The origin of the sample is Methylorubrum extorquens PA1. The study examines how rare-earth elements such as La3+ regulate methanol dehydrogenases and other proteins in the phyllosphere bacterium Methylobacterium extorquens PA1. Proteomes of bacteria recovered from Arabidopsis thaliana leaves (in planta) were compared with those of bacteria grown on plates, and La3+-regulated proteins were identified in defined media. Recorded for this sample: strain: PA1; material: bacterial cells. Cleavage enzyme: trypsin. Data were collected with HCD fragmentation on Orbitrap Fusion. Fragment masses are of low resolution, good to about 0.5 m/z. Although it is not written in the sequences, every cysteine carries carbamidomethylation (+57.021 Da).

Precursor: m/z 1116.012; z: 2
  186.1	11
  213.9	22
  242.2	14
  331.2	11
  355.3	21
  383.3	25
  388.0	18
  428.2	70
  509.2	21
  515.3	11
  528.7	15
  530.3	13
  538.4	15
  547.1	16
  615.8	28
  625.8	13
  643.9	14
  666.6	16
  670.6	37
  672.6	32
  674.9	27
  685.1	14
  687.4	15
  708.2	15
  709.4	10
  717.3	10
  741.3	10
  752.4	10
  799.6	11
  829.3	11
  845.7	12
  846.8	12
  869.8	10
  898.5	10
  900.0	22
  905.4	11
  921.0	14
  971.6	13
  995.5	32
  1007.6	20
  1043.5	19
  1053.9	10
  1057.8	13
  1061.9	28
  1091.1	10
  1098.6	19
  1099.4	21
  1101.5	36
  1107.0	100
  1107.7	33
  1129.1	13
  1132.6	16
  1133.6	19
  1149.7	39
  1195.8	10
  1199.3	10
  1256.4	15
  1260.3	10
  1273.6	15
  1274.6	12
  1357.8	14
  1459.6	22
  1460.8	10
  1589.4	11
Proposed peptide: QLSASGVEGEGDGSSAEGGQPGVR (90%)
Modifications: none
Formula: C88H143N29O39
Cleavages seen: 9 of 23
What each peak is: {"b2": 242.2, "y3": 331.2, "b4-NH3": 383.3, "y4": 428.2, "y5-H2O": 538.4, "y7": 670.6, "y8": 799.6, "b9": 829.3, "y22^2": 995.5, "y12": 1101.5, "precursor-H2O^2": 1107.0, "y14": 1273.6, "y16": 1459.6}